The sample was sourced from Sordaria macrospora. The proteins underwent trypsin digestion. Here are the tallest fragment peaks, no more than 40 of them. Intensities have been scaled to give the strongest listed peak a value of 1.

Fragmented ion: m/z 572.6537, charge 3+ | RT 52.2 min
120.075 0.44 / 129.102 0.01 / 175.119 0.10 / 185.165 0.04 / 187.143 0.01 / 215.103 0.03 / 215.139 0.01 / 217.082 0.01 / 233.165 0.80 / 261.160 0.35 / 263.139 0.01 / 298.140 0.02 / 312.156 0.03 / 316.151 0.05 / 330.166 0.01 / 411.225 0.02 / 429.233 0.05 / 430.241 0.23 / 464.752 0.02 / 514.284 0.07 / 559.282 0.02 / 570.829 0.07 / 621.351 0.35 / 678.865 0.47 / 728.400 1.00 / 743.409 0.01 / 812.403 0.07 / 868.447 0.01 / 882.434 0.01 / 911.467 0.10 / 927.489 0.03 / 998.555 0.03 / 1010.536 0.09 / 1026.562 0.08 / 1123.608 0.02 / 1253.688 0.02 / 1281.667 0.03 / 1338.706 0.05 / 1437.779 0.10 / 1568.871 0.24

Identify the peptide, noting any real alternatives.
{"FLVDTIVVNREPSAR": "high, 99%"}

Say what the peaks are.
175.119 -> y1 | 187.143 -> int. TI-CO | 215.103 -> int. VD | 215.139 -> int. TI | 217.082 -> int. DT | 233.165 -> a2 | 261.160 -> b2 | 298.140 -> int. VDT-H2O | 312.156 -> int. DTI-H2O | 316.151 -> int. VDT | 330.166 -> int. DTI | 429.233 -> int. LVDT | 430.241 -> y4 | 464.752 -> y8++ | 514.284 -> y9++ | 559.282 -> y5 | 570.829 -> y10++ | 621.351 -> y11++ | 678.865 -> y12++ | 728.400 -> y13++ | 812.403 -> y7-NH3 | 911.467 -> y8-NH3 | 1010.536 -> y9-NH3 | 1338.706 -> y12-H2O | 1437.779 -> y13-H2O | 1568.871 -> y14

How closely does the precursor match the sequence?
The theoretical m/z is 572.6528, which gives an error of +1.5 ppm.

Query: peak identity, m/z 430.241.
The peak at m/z 430.241 comes from y4, that is, the last 4 residues (PSAR), charge 1+.